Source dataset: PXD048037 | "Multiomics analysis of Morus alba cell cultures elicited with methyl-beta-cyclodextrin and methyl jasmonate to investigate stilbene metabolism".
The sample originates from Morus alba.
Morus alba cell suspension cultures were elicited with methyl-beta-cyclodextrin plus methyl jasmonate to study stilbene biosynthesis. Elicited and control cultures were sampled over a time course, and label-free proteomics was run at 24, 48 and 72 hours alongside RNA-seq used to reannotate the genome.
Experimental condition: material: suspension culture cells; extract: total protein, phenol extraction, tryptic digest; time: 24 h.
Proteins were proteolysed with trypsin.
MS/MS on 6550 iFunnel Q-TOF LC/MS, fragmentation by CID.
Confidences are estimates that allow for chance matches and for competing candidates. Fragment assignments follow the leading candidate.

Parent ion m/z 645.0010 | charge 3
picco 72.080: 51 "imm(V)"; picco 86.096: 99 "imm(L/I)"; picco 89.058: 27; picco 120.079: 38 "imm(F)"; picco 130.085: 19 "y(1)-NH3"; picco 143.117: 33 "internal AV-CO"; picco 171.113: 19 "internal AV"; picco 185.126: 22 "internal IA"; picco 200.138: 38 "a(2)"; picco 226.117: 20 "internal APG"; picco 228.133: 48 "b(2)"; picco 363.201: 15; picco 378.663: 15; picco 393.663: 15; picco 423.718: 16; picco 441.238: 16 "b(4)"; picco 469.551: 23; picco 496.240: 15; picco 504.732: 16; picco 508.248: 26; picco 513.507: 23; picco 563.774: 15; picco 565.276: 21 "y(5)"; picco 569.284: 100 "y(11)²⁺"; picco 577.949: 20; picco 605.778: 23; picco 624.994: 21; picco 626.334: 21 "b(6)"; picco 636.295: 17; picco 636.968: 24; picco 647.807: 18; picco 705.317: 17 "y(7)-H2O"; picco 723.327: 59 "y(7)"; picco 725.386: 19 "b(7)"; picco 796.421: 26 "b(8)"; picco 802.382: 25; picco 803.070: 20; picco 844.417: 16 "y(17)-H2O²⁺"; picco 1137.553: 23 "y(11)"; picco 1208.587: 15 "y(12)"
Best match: NINVNAVAPGFIASDMTAK
Match probability: 0.90
Elemental formula: C84H137N23O27S; Calculated mass: 1931.9775 Da; Intensity explained: 66%; Bonds covered: 7 of 18; Precursor neutral mass: 1931.981 Da